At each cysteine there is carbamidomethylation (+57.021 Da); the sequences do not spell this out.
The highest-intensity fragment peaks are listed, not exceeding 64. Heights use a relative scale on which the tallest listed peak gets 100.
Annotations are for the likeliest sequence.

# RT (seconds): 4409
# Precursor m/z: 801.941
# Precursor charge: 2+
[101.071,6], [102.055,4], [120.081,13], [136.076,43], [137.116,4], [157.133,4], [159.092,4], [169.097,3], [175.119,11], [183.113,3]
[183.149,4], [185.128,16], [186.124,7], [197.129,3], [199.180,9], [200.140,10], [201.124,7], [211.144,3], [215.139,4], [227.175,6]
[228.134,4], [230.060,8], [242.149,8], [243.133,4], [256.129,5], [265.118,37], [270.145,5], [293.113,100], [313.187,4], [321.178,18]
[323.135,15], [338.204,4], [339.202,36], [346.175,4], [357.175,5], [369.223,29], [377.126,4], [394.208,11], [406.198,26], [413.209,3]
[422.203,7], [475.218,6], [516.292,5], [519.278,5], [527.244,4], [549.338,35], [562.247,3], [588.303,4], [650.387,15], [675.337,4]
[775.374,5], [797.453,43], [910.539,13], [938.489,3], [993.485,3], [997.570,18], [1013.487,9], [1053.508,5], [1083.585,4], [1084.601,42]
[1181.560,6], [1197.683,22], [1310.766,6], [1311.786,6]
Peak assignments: 185.128 [y1 +R(+10)], 242.149 [y2 +G], 339.202 [y3 +P], 549.338 [y5 +PI], 650.387 [y6 +T], 797.453 [y7 +F], 910.539 [y8 +I], 997.570 [y9 +S], 1084.601 [y10 +S], 1197.683 [y11 +L], 1310.766 [y12 +I], 293.113 [b2 +YE], 406.198 [b3 +I], 519.278 [b4 +L], 588.303 [b5-H2O], 675.337 [b6-H2O], 265.118 [a2], 183.113 [int LS-H2O], 183.149 [int PI-CO], 199.180 [int IL-CO], 201.124 [int LS], 211.144 [int PI], 215.139 [int EI-CO], 227.175 [int IL], 243.133 [int EI], 346.175 [int FTP], 102.055 [Imm-E], 120.081 [Imm-F], 136.076 [Imm-Y]
Likeliest peptide: YEILSSIFTPIPGR(+10)
Match probability: 99%
PTMs: a heavy SILAC label on R14 | Formula: C69[13C]6H117N13[15N]4O21 | Calculated monoisotopic mass: 1601.8693 Da | Matched intensity: 70% | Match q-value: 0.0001 | Protein: DNA ligase 4 (LIG4, P49917) | Protein positions: 386-399 | Observed mass: 1601.867 Da | Order not fixed by the main ion series: Y1-E2, P10-I11

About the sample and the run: The sample under study is from Homo sapiens. Protease used: trypsin. Fragment spectra were generated by HCD and measured on Q Exactive.